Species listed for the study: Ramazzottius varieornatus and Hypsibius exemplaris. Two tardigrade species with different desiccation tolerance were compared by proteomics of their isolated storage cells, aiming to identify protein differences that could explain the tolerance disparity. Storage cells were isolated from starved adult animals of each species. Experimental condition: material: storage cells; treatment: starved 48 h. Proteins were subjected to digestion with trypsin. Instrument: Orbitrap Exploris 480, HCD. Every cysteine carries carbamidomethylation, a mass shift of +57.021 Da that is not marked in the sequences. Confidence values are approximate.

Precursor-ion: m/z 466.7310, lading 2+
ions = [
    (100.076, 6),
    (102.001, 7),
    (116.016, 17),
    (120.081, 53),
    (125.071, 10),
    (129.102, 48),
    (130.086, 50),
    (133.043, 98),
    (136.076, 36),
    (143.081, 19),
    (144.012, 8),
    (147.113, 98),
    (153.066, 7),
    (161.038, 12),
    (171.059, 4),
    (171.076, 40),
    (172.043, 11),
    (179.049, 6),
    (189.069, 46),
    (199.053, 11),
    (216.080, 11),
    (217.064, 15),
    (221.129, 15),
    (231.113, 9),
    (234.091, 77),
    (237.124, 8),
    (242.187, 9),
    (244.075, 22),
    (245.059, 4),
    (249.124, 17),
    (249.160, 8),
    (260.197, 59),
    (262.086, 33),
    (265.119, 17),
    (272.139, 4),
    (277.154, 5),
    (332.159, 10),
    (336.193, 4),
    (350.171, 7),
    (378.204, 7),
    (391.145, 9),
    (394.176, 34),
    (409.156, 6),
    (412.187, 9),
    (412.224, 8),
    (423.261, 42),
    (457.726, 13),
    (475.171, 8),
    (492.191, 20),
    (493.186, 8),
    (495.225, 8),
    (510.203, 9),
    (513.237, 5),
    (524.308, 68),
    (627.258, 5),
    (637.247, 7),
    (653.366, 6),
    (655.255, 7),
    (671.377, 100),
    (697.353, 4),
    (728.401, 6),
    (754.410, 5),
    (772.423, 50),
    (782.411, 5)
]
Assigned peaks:
* 120.081 = imm(F)
* 129.102 = y1-H2O
* 130.086 = y1-NH3
* 133.043 = a1
* 136.076 = imm(Y)
* 147.113 = y1
* 221.129 = int TF-CO
* 231.113 = int TF-H2O
* 234.091 = a2
* 237.124 = int TY-CO
* 242.187 = y2-H2O
* 244.075 = b2-H2O
* 249.124 = int TF
* 249.160 = int YL-CO
* 260.197 = y2
* 262.086 = b2
* 265.119 = int TY
* 277.154 = int YL
* 332.159 = int TFT-H2O
* 336.193 = y5²⁺
* 350.171 = int TFT
* 378.204 = y6-NH3²⁺
* 391.145 = b3-H2O
* 394.176 = int FTY-H2O
* 409.156 = b3
* 412.187 = int FTY
* 423.261 = y3
* 457.726 = precursor-H2O²⁺
* 492.191 = b4-H2O
* 510.203 = b4
* 513.237 = int TFTY
* 524.308 = y4
* 653.366 = y5-H2O
* 655.255 = b5-H2O
* 671.377 = y5
* 754.410 = y6-H2O
* 772.423 = y6
Candidate sequences: {"CTFTYLK": 0.99}
PTMs: only the fixed ones; Formula: C43H65N9O12S; Monoisotopic mass: 931.4473 Da; Intensity explained: 78%; Bonds covered: 6 of 6; Precursor neutral mass: 931.447 Da; Order taken from the database: none